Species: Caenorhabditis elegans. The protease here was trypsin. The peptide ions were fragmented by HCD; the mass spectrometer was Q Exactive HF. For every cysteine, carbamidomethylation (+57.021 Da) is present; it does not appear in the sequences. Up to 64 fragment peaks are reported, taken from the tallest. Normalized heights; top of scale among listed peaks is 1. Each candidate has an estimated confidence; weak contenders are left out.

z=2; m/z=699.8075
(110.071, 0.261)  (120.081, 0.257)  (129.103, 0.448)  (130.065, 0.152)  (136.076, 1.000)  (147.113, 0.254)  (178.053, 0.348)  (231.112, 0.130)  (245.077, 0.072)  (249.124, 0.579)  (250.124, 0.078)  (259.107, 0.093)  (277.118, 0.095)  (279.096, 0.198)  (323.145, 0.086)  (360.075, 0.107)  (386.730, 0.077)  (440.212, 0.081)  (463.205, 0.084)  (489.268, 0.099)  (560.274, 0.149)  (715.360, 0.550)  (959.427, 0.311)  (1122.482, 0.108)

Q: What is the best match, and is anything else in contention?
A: EFYDEPENVEK
Est. probability: 0.99

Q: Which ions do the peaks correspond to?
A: 120.081 immonium F, 129.103 y1-H2O, 136.076 immonium Y, 147.113 y1, 245.077 int(DE), 249.124 a2, 259.107 b2-H2O, 277.118 b2, 279.096 int(YD), 440.212 int(PENV), 489.268 y4, 715.360 y6, 959.427 y8, 1122.482 y9

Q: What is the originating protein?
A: AO13 ankyrin (unc-44, Q17343), residues 3725 to 3735.